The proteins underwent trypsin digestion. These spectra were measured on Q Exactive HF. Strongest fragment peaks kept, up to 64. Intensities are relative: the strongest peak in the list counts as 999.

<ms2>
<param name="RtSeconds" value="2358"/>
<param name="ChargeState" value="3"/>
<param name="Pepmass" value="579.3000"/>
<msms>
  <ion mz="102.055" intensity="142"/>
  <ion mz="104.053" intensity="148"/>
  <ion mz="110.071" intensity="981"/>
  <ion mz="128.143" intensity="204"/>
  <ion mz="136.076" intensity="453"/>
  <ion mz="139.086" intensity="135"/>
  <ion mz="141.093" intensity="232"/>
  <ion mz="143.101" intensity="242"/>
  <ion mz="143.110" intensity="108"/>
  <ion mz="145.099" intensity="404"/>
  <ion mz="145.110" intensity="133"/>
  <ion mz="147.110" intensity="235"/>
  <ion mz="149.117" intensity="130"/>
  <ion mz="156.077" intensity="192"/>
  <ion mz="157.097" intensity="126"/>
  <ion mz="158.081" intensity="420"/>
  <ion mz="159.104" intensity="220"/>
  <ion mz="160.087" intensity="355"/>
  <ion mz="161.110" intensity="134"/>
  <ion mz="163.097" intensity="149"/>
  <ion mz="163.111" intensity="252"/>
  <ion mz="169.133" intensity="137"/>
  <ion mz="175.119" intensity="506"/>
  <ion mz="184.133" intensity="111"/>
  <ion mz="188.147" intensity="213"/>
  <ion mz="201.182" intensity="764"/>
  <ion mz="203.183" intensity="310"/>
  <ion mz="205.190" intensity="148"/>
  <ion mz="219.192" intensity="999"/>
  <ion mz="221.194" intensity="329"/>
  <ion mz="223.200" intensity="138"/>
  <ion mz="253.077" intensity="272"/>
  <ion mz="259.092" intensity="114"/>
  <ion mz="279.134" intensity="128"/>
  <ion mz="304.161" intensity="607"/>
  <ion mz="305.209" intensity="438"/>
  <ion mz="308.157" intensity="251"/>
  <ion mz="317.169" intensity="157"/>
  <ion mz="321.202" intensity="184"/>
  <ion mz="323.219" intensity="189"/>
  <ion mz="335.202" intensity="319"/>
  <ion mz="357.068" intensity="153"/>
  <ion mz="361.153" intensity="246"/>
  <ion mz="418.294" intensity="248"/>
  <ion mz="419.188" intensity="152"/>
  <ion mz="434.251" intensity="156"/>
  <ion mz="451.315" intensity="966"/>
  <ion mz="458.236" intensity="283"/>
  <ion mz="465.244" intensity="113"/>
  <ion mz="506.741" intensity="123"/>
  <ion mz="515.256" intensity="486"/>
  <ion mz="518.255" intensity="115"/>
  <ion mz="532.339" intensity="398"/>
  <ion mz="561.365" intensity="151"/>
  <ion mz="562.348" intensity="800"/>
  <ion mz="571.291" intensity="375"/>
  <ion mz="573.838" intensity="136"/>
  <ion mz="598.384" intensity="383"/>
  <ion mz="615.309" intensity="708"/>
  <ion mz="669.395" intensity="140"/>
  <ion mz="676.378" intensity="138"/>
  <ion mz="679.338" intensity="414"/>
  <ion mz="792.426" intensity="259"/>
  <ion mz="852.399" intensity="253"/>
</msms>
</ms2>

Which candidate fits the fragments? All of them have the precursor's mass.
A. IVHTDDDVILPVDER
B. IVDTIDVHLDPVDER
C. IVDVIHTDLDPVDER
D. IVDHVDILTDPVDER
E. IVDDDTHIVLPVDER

D = IVDHVDILTDPVDER. Series b and y, matched ions: 6 for A, 6 for B, 6 for C, 9 for D and 6 for E.

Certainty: almost certain, 99%
Peak annotations:
- 110.071: imm(H)
- 615.309: y5
- 304.161: y2
- 175.119: y1
- 679.338: b6
- 792.426: b7
- 308.157: y5(2+)
- 419.188: y3
- 102.055: imm(E)
- 518.255: y4
- 465.244: b4